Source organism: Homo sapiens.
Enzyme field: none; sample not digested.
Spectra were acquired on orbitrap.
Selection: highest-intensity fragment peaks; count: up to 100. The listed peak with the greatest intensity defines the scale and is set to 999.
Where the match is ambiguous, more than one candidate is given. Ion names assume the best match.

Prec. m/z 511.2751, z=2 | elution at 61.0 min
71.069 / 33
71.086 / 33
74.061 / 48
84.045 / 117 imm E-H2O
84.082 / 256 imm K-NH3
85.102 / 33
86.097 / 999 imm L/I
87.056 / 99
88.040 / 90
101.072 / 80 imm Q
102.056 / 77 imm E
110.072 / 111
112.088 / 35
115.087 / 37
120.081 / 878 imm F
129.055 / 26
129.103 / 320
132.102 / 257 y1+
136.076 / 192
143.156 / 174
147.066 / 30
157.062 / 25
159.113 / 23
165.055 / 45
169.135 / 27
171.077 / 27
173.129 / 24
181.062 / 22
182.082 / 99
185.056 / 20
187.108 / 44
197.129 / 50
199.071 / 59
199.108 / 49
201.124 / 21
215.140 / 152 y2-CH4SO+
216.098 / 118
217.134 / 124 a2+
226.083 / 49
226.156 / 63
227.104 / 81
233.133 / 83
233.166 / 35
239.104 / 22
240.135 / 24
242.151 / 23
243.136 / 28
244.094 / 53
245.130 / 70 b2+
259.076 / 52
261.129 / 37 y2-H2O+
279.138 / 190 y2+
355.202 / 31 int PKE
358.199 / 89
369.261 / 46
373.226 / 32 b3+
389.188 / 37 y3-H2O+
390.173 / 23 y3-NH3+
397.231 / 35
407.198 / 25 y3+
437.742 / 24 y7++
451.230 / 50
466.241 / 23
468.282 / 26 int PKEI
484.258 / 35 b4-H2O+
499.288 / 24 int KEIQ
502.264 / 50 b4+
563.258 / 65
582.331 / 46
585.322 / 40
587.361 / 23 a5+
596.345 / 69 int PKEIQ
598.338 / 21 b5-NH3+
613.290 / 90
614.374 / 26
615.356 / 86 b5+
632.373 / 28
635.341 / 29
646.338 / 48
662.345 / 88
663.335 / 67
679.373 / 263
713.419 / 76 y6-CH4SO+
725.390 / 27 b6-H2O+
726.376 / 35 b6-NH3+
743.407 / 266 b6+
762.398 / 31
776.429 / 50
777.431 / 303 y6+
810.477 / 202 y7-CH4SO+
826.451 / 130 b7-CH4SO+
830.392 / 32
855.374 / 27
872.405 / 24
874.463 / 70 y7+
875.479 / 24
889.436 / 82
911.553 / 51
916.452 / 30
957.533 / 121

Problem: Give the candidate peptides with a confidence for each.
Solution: FPKEIQM(ox)L
Confidence: 0.99

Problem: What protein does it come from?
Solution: ATP-dependent RNA helicase DDX3X (DDX3X, O00571), residues 385 to 392 (not unique: other genes encoding it, 1).

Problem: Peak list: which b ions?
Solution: b2, b3, b4, b5 and b6.